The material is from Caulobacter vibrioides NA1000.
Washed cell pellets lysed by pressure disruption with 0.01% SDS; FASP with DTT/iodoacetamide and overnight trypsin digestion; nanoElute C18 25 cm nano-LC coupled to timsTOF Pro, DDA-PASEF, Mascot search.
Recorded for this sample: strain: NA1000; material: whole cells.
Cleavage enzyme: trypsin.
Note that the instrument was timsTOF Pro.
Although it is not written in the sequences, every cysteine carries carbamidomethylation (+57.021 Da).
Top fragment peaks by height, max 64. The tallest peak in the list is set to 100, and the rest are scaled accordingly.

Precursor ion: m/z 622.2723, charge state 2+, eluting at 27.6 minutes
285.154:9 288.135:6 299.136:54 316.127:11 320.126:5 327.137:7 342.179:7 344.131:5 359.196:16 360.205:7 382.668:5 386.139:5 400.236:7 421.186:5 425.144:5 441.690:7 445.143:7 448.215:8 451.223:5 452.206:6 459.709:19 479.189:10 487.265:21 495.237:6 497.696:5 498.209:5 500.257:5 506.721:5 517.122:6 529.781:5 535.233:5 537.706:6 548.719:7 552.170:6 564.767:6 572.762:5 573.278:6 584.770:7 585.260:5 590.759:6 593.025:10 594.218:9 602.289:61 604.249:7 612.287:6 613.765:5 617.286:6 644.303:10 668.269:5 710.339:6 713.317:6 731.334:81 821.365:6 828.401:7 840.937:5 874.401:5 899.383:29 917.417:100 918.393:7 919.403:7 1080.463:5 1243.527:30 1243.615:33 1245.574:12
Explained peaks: 299.14 is a2; 327.14 is b2; 342.18 is y3-NH3; 487.27 is y5; 585.26 is y6-NH3; 594.22 is internal YWED; 602.29 is y6; 613.77 is precursor-NH3²⁺; 713.32 is y7-H2O; 731.33 is y7; 917.42 is y8; 1080.46 is y9
Best hit: YYWEDGAPRS
Certainty: confident
Other candidates: none
Mods: none | Chemical formula: C57H74N14O18 | Calculated monoisotopic mass: 1242.5306 Da | Bond coverage: 5 of 9 | Organism: Caulobacter vibrioides | Precursor neutral mass: 1242.530 Da